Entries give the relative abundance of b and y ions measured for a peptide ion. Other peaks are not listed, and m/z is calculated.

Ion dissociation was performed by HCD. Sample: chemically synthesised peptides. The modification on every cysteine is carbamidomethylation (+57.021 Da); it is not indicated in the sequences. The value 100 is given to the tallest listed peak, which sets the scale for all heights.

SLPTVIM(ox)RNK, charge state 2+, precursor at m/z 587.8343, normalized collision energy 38
147.113	100	y1
201.123	27	b2
298.176	23	b3
487.776	46	y8^2
677.376	32	y5
776.445	41	y6
877.492	54	y7
974.545	37	y8

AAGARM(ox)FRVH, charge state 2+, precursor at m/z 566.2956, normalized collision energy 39
143.081	26	b2
156.077	100	y1
200.103	20	b3
255.145	14	y2
271.140	4	b4
353.179	1	y5^2
411.246	6	y3
427.241	13	b5
439.227	11	b8^2
488.761	2	b9^2
495.259	3	y8^2
558.315	14	y4
705.350	1	y5

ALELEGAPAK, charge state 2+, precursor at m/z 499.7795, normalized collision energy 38
147.113	30	y1
185.128	49	b2
218.150	14	y2
314.171	12	b3
315.203	100	y3
386.240	6	y4
443.261	28	y5
572.304	22	y6
685.388	24	y7
814.430	24	y8

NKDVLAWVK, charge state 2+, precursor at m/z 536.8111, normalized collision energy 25
147.113	18	y1
243.145	22	b2
246.181	11	y2
358.172	16	b3
414.224	3	b7^2
432.261	10	y3
457.241	9	b4
463.758	1	b8^2
479.790	30	y8^2
503.298	14	y4
570.325	6	b5
616.382	22	y5
641.362	8	b6
715.450	26	y6
827.441	13	b7
830.477	100	y7
926.509	12	b8
958.572	1	y8